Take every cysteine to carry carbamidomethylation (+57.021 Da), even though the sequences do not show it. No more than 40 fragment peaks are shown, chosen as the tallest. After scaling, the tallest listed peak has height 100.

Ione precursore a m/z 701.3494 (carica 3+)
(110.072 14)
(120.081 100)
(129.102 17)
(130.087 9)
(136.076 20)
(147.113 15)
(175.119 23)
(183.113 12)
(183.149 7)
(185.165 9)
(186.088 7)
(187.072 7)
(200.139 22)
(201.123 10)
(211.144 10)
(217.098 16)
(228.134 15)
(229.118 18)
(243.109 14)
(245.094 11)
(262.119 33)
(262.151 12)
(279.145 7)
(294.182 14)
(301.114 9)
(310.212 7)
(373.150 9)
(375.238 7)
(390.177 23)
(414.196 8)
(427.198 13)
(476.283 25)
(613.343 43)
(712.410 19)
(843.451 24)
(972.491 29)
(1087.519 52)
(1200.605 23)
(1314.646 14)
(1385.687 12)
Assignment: FNQVLDANLDEMVHTISR
Probability correct: 0.99
Not ruled out: nothing close
PTMs: none
Formula: C90H144N26O30S
Theoretical neutral mass: 2101.0262 Da
Explained intensity: 81%
Order not shown by the fragments: F1-N2, V4-D6
Ion assignments:
- 175.119: y1
- 262.151: y2
- 375.238: y3
- 476.283: y4
- 613.343: y5
- 712.410: y6
- 843.451: y7
- 972.491: y8
- 1087.519: y9
- 1200.605: y10
- 1314.646: y11
- 1385.687: y12
- 262.119: b2
- 390.177: b3
- 245.094: b2-NH3
- 373.150: b3-NH3
- 183.113: int. IS-H2O
- 186.088: int. AN
- 187.072: int. DA
- 200.139: int. QV-CO
- 201.123: int. IS
- 228.134: int. QV
- 229.118: int. LD
- 243.109: int. NQ
- 301.114: int. DAN
- 414.196: int. LDAN
- 110.072: imm. H
- 120.081: imm. F

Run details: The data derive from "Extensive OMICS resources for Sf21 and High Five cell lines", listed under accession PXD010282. The study's record names Spodoptera frugiperda and Trichoplusia ni. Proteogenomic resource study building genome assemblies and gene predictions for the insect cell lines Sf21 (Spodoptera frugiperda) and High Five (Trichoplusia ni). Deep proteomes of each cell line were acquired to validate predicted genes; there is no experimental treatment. Experimental condition: strain: Sf21; material: cells; extract: tryptic peptides, high pH reversed-phase prefractionated; method: MaxQuant Andromeda peak list, HCD FTMS. Proteins were cut into peptides with trypsin. Multiply charged fragments may be listed at their singly charged m/z, since the data were charge-deconvoluted.